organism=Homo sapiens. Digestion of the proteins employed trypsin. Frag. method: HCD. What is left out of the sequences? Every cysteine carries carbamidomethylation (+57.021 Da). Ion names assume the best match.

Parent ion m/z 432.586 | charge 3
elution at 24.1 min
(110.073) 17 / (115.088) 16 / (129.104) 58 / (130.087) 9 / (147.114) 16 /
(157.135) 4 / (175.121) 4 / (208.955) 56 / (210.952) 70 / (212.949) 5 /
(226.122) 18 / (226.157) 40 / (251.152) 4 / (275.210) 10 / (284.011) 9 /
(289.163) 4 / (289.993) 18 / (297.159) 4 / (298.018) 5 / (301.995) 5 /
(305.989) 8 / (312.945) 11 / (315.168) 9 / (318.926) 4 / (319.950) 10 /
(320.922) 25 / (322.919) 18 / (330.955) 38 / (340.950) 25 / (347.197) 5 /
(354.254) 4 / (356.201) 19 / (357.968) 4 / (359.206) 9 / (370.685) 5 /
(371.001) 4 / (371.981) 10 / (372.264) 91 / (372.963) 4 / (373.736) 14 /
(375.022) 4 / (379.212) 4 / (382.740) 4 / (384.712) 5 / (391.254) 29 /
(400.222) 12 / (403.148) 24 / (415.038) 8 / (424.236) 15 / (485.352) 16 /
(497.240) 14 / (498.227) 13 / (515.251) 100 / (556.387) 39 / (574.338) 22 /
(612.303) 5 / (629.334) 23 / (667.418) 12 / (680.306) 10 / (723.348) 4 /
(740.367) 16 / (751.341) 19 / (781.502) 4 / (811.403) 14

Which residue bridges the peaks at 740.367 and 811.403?
The gap is 71.036, which matches alanine (A), residue mass 71.037.

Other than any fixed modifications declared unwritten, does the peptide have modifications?
No modification to report.

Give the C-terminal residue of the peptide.
Lysine (K).

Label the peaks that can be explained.
b5 (515.251) | y3 (372.264) | y1-H2O (129.104) | y5 (556.387) | y7^2 (391.254) | y1 (147.114) | b7 (740.367) | y4 (485.352) | b5-H2O (497.240) | b8 (811.403) | b5-NH3 (498.227) | b4 (400.222) | y6-NH3 (667.418) | y2 (275.210) | y1-NH3 (130.087) | b7^2 (370.685) | b6 (612.303) | int. PQA (297.159) | y3-H2O (354.254) | y7-NH3^2 (382.740) | y7 (781.502)

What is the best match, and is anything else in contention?
- KAEADPQAIPKK - 0.99

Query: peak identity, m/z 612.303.
Peak at m/z 612.303, assigned b6: the first 6 residues (KAEADP), charge 1+.

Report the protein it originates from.
Methyl-CpG-binding protein 2 (MECP2, P51608), residues 256 to 267.

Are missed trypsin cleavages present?
2, namely after K1 and K11.

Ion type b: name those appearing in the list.
b4, b5, b6, b7 and b8.